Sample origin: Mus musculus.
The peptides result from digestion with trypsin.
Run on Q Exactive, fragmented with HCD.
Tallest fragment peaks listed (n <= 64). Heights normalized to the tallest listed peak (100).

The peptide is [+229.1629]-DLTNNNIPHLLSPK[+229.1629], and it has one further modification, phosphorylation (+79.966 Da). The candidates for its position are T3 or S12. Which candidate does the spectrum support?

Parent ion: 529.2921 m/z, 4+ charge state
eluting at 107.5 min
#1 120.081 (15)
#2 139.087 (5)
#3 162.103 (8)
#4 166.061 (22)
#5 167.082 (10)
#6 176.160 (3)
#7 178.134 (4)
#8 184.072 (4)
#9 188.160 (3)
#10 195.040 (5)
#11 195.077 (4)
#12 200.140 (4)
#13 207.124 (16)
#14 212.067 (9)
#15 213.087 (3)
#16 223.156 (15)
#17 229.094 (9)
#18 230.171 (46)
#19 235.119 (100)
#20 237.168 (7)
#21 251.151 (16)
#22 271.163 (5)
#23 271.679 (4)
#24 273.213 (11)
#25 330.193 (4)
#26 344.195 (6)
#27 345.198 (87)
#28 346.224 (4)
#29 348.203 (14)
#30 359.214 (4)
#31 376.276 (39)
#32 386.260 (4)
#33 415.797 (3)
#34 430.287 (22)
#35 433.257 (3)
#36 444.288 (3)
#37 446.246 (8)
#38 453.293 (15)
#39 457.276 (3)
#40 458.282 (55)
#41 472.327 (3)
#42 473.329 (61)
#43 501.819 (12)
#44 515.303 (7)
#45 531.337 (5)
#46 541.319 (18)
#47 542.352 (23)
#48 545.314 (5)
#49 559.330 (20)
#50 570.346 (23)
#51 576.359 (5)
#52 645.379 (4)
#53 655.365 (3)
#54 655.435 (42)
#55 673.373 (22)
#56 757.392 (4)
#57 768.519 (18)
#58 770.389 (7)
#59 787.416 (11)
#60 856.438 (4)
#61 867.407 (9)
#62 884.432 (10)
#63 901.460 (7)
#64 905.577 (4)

Putting the modification on S12 matches b3 at 559.330, b4 at 673.373 and b5 at 787.416; putting it on T3 does not. So it is S12: [+229.1629]-DLTNNNIPHLLS[+79.9663]PK[+229.1629].

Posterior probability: 99%
Annotation: int PH-CO = 207.12, int HL-CO = 223.16, int NN = 229.09, intact tag = 230.17, int PH = 235.12, y2^2 = 237.17, int HL = 251.15, y3-H3PO4^2 = 271.68, b1 = 345.20, int IPH = 348.20, y1 = 376.28, a2 = 430.29, y6-H3PO4^2 = 453.29, b2 = 458.28, y2 = 473.33, y7-H3PO4^2 = 501.82, a3 = 531.34, b3-H2O = 541.32, y3-H3PO4 = 542.35, b3 = 559.33, a4 = 645.38, b4-H2O = 655.37, y4-H3PO4 = 655.44, b4 = 673.37, y5-H3PO4 = 768.52, b5-NH3 = 770.39, b5 = 787.42, b6-NH3 = 884.43, b6 = 901.46, y6-H3PO4 = 905.58